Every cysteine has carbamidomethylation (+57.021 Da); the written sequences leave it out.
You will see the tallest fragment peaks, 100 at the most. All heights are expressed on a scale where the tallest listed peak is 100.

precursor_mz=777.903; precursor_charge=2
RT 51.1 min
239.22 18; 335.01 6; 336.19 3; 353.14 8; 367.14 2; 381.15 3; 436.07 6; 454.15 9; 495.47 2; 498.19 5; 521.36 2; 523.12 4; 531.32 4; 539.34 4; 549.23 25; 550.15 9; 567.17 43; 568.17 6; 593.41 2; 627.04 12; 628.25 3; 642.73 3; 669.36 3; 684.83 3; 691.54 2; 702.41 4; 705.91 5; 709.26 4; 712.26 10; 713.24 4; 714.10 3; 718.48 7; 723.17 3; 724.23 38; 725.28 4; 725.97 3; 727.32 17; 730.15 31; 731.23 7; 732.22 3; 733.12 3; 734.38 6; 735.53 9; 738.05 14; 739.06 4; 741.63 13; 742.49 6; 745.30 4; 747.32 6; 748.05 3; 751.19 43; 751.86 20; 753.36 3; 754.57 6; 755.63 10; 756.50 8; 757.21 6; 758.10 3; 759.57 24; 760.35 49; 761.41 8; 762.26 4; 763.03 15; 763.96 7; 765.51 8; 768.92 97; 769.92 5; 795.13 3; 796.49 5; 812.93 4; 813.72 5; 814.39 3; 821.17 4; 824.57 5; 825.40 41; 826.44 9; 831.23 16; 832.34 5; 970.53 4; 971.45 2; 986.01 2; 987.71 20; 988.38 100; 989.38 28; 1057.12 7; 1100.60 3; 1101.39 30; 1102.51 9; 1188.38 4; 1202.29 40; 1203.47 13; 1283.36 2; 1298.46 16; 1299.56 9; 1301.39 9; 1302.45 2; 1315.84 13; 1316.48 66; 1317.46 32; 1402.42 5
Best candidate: THNTLYTPEMLTK[+6.0201] (0.99)
Modified residues: a heavy SILAC label on K13 | Chemical formula: C62[13C]6H109N17O22S | Theoretical neutral mass: 1553.7855 Da | Backbone bonds with an ion: 12 of 12 | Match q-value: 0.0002 | Protein: Exportin-5 (Xpo5, Q924C1) | Precursor neutral mass: 1553.791 Da | Order taken from the database: none
Peak assignments: 367.14 y3, 498.19 y4, 627.04 y5, 724.23 y6, 825.40 y7, 988.38 y8, 1101.39 y9, 1202.29 y10, 1316.48 y11, 727.32 y12^2, 239.22 b2, 353.14 b3, 454.15 b4, 567.17 b5, 730.15 b6, 831.23 b7, 1188.38 b10, 1301.39 b11, 1402.42 b12, 1298.46 y11-H2O, 335.01 b3-H2O, 436.07 b4-H2O, 549.23 b5-H2O, 712.26 b6-H2O, 1283.36 b11-H2O, 768.92 prec-H2O^2, 568.17 b5 iso1, 725.28 y6 iso1, 731.23 b6 iso1, 826.44 y7 iso1, 832.34 b7 iso1, 989.38 y8 iso1, 1102.51 y9 iso1, 1203.47 y10 iso1, 1299.56 y11-H2O iso1, 1302.45 b11 iso1, 1317.46 y11 iso1

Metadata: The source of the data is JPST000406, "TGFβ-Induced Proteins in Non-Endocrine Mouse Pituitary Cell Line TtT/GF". The material is from Mus musculus. Sample conditions: strain: TtT/GF; material: cultured cells; silac mix: vehicle (light) and SB431542 TGFβ receptor I inhibitor (heavy); fraction: fraction 13. Protease used: trypsin. Acquired on LTQ Orbitrap. The fragment scans are low resolution (about ±0.5 m/z).